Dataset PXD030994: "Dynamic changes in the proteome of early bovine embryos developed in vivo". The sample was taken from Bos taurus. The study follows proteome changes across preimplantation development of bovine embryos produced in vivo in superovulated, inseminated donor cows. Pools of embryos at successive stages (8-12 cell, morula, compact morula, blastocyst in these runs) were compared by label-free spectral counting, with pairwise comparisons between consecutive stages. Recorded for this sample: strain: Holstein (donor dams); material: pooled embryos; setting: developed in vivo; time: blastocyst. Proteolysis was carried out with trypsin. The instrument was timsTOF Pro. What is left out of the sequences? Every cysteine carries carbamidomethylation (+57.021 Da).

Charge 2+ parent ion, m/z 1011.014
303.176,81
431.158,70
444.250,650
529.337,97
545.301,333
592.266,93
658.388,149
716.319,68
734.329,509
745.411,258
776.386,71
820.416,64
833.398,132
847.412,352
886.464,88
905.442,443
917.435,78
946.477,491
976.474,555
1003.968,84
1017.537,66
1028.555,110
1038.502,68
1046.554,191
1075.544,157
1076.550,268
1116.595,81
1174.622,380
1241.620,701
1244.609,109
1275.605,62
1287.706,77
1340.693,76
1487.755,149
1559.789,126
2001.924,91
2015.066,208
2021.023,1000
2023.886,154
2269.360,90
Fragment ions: 444.25 (y4); 545.30 (y5); 658.39 (y6); 716.32 (b7-H2O); 734.33 (b7); 745.41 (y7); 847.41 (b8); 905.44 (y8); 946.48 (b9); 976.47 (y9); 1075.54 (y10); 1116.60 (b11); 1174.62 (y11); 1287.71 (y12); 1559.79 (b15-H2O); 2021.02 (precursor)
Candidate: LAAESDFIVVACSLTPATR - very high, 99%
Modifications: only the fixed ones
Monoisotopic mass: 2020.0299 Da
Explained intensity: 64%
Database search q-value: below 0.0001
Species: Bos taurus
Measured neutral mass: 2020.013 Da
Order not fixed by the main ion series: L1-F7, P16-R19